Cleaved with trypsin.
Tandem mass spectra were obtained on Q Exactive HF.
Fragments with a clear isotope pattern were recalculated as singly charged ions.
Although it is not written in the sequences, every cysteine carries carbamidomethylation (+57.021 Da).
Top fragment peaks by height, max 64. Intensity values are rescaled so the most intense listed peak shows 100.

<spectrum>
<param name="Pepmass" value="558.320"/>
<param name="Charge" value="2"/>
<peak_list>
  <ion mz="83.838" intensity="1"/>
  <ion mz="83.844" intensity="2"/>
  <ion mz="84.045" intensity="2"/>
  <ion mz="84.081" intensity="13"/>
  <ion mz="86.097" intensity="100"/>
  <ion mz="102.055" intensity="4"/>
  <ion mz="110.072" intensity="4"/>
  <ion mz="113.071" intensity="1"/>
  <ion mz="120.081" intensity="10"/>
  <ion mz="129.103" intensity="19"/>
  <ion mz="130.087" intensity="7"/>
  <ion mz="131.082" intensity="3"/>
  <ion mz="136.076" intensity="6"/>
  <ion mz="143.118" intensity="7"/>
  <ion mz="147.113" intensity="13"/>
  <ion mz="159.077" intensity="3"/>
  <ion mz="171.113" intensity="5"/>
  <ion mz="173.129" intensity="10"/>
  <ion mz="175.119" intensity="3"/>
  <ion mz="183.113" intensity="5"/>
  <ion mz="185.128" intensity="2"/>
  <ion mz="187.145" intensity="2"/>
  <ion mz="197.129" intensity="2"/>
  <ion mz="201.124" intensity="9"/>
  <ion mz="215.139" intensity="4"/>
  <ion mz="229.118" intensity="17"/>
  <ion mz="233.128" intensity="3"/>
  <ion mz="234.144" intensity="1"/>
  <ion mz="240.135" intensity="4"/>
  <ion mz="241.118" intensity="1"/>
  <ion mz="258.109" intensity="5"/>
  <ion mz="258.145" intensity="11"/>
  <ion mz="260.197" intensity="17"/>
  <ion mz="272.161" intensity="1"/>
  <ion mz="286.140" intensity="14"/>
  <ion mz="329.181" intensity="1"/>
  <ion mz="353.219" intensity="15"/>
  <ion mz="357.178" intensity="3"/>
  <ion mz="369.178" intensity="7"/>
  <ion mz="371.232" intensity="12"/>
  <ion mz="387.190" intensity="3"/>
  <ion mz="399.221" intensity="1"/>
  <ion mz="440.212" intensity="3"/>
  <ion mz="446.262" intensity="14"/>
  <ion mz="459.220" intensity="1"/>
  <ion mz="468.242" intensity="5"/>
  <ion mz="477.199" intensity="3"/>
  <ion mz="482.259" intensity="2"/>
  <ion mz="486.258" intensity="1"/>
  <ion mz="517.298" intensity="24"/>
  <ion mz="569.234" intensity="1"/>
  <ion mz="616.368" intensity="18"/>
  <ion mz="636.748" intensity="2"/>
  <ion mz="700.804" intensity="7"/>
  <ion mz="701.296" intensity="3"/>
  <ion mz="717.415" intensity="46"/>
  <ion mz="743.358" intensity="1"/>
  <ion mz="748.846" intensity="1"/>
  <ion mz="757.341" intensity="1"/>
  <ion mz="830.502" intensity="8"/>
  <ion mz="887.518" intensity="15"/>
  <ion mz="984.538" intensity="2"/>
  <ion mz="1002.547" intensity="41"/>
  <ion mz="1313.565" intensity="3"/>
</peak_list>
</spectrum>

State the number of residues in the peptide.
It has 11 residues.

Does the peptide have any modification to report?
Yes. Modification list: deamidation on N2.

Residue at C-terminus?
K, that is, lysine.

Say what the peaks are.
84.045 = imm. E-H2O, 84.081 = imm. K-NH3, 86.097 = imm. L/I, 102.055 = imm. E, 129.103 = y1-H2O, 130.087 = y1-NH3, 143.118 = int. GL-CO, 147.113 = y1, 171.113 = int. GL, 187.145 = int. LT-CO, 197.129 = int. LT-H2O, 201.124 = a2, 215.139 = int. LT, 229.118 = b2, 258.109 = int. AGE, 258.145 = a3, 260.197 = y2, 272.161 = int. GLT, 286.140 = b3, 329.181 = int. TVAG, 357.178 = int. VAGE, 371.232 = y3-H2O, 387.190 = int. N[+0.9840]GLT, 399.221 = b4, 446.262 = y4, 482.259 = b5-H2O, 517.298 = y5, 616.368 = y6, 717.415 = y7, 830.502 = y8, 887.518 = y9, 984.538 = y10-H2O, 1002.547 = y10

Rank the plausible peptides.
LN[+0.9840]GLTVAGEIK
Estimated confidence: very high, 99%

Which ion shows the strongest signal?
At m/z 86.097: imm. L/I, corresponding to the immonium ion of leucine or isoleucine.

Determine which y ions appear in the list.
y1, y2, y4, y5, y6, y7, y8, y9 and y10.

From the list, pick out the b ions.
b2, b3 and b4.